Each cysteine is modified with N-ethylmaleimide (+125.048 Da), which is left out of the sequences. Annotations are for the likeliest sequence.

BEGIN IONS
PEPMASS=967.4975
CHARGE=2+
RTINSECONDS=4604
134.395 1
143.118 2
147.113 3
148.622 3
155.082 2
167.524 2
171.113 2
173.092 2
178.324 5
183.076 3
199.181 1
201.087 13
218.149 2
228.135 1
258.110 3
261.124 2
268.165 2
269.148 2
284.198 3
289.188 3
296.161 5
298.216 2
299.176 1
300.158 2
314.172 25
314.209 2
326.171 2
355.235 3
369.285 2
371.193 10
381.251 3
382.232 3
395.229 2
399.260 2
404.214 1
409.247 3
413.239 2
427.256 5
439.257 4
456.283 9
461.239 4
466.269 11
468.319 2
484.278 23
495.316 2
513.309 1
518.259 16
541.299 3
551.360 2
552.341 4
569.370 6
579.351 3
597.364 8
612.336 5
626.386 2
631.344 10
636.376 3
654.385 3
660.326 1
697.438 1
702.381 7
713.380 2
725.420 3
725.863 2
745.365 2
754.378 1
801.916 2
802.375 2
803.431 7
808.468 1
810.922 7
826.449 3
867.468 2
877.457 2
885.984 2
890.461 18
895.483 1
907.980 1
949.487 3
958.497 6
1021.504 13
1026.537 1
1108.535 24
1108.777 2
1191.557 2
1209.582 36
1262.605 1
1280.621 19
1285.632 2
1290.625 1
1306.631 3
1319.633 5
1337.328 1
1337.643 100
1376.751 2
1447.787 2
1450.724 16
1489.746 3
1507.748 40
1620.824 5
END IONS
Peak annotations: y(1) 147.113 | y(2) 218.149 | y(3) 289.188 | y(4) 404.214 | y(5) 461.239 | y(6) 518.259 | y(7) 631.344 | y(8) 702.381 | y(9) 803.431 | y(10) 890.461 | y(11) 1021.504 | y(12) 1108.535 | y(13) 1209.582 | y(14) 1280.621 | y(15) 1337.643 | y(16) 1450.724 | y(16)++ 725.863 | y(17) 1507.748 | y(17)++ 754.378 | y(18) 1620.824 | y(18)++ 810.922 | y(19)++ 867.468 | b(2) 201.087 | b(3) 314.172 | b(4) 427.256 | b(5) 484.278 | b(6) 597.364 | b(7) 654.385 | b(8) 725.420 | y(14)-H2O 1262.605 | y(15)-H2O 1319.633 | y(15)-H2O++ 660.326 | y(17)-H2O 1489.746 | y(17)-H2O++ 745.365 | y(18)-H2O++ 801.916 | b(2)-H2O 183.076 | b(3)-H2O 296.161 | b(4)-H2O 409.247 | b(5)-H2O 466.269 | b(6)-H2O 579.351 | b(7)-H2O 636.376 | b(11)-H2O 1026.537 | a(2) 173.092 | a(4) 399.260 | a(5) 456.283 | a(6) 569.370 | a(7) 626.386 | precursor-H2O++ 958.497 | int LG-CO 143.118 | int LG 171.113 | int GIG 228.135 | int DAA 258.110 | int LLG 284.198 | int ALL 298.216 | int ALLG 355.235
Sequence: EALLGIGATSMSTALGGDAAK
P(correct): 99%
Other possibilities: none
Modified residues: none
Molecular formula: C81H140N22O30S
Calculated mass: 1932.9826 Da
Backbone bonds with an ion: 19 of 20
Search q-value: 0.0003
Residues the ladder does not order: E1-A2

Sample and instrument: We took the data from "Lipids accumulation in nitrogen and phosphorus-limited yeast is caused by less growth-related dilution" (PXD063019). The study covers Yarrowia lipolytica and Rhodotorula toruloides. Sample details: strain: IFO0880; material: cells; method: label-free data-dependent acquisition, Orbitrap Fusion Lumos. The proteins had been digested by trypsin. Fragmentation type: HCD.